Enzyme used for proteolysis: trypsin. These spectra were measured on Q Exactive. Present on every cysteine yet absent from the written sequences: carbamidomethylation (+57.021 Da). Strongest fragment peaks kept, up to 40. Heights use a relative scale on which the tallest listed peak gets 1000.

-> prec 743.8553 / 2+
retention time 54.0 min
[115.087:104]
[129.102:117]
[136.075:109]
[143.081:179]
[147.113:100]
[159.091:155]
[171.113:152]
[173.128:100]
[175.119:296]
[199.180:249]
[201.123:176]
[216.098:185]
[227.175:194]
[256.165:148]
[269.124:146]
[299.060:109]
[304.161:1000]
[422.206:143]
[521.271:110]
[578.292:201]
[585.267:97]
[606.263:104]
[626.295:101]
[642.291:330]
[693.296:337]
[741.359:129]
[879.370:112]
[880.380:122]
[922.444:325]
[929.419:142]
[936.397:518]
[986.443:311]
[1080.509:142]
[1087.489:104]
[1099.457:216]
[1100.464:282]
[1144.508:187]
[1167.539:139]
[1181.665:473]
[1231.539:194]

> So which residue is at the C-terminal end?
Lysine, K.

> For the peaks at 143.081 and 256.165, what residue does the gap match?
Gap of 113.084 observed, consistent with residue mass 113.084 for leucine or isoleucine (L/I).

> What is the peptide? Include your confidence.
AALSGTGGMVGYGM(ox)AK (very high, 99%)

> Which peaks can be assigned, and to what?
a2 115.09; y1-H2O 129.10; immonium Y 136.08; b2 143.08; y1 147.11; y2-NH3 201.12; internal GTG 216.10; b3 256.17; y4 422.21; y5-CH4SO 521.27; y6-CH4SO 578.29; y5 585.27; y6 642.29; y7 741.36; y10-CH4SO 922.44; y9 929.42; y10 986.44; y12-CH4SO 1080.51; y11 1087.49; y12 1144.51; y13-CH4SO 1167.54; y13 1231.54